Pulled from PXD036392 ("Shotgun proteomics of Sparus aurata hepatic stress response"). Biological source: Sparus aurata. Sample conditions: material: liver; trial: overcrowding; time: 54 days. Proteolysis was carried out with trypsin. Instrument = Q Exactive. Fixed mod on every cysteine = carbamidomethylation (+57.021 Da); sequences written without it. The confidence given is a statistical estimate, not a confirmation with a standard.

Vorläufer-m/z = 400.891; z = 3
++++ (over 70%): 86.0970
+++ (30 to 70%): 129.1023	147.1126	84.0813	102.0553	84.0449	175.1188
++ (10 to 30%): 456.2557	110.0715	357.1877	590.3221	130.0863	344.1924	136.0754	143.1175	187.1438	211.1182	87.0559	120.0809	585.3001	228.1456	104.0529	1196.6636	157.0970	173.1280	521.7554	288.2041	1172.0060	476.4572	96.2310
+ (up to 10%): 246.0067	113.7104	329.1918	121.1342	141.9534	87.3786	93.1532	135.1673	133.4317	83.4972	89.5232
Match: AREVEENLLK
Confidence: 99%
Mods: none | Theoretical neutral mass: 1199.6510 Da | Bonds covered: 6 of 9 | Source protein: Ezrin a (EZR, A0A671WU50) | Location: 483-492
Explained peaks:
m/z 147.1126: y1
m/z 187.1438: y3²⁺
m/z 228.1456: b2
m/z 357.1877: b3
m/z 456.2557: b4
m/z 585.3001: b5
m/z 129.1023: y1-H2O
m/z 130.0863: y1-NH3
m/z 211.1182: b2-NH3
m/z 329.1918: a3
m/z 84.0449: Imm-E-H2O
m/z 84.0813: Imm-K-NH3
m/z 86.0970: Imm-L/I
m/z 87.0559: Imm-N
m/z 102.0553: Imm-E